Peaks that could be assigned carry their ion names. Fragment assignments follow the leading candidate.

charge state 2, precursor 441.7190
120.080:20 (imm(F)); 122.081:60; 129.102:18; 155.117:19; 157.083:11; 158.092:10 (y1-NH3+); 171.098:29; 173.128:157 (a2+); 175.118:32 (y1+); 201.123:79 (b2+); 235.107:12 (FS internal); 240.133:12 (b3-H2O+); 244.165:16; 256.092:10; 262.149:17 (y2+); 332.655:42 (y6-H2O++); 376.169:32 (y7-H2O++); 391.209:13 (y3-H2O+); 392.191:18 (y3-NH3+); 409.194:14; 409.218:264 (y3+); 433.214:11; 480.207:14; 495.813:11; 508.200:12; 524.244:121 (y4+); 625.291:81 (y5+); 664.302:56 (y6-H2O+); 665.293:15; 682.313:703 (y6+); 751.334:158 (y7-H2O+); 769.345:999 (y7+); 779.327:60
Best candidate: LSGTDFSR
How sure: 0.99
Chemical formula: C37H59N11O14; Calculated monoisotopic mass: 881.4243 Da; Precursor mass error: -1.0 ppm; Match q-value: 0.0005; Order taken from the database: none

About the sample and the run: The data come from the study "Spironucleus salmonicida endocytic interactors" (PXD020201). Derived from Spironucleus salmonicida. Native anti-HA co-immunoprecipitation from wild-type and HA-CHC transgenic S. salmonicida trophozoites without cross-linking; SDS-PAGE, Instant blue staining, in-gel trypsin digestion; label-free LC-MS/MS on Orbitrap Fusion Lumos; Scaffold spectral-count filtering. Recorded for this sample: extract: native anti-HA co-immunoprecipitation eluate. The digest was prepared with trypsin. Instrument: Orbitrap Fusion Lumos.